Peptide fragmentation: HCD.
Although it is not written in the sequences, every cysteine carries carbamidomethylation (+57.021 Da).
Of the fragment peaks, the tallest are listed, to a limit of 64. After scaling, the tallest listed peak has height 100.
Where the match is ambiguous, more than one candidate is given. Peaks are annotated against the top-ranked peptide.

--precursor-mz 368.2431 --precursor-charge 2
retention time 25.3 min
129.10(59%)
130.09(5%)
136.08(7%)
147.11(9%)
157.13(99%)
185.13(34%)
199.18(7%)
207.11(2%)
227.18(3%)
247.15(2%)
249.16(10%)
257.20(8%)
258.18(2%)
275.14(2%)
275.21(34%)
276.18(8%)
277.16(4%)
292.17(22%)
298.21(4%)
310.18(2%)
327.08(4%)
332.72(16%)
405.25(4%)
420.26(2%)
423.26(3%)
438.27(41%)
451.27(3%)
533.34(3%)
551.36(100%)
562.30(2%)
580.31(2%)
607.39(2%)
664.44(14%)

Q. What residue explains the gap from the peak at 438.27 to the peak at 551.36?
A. Observed difference: 113.09. Matching residue: leucine or isoleucine (L/I). Residue mass: 113.08.

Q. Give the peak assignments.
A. 129.10 y1-H2O, 130.09 y1-NH3, 136.08 imm(Y), 147.11 y1, 157.13 a2, 185.13 b2, 199.18 internal LL-CO, 227.18 internal LL, 249.16 internal LY-CO, 257.20 y2-H2O, 258.18 y2-NH3, 275.21 y2, 276.18 y4 2+, 277.16 internal LY, 292.17 internal YK, 298.21 b3, 332.72 y5 2+, 405.25 internal LYK, 420.26 y3-H2O, 438.27 y3, 533.34 y4-H2O, 551.36 y4, 664.44 y5

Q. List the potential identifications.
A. ALLYKK
Certainty: 95%
Other possibilities: -

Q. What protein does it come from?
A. Platelet factor 4 variant (PF4V1, P10720), residues 91 to 96; the same sequence is also encoded elsewhere (other genes: 4).

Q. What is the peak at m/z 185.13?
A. The ion observed at m/z 185.13 is b2. It represents the first 2 residues (AL), charge 1+.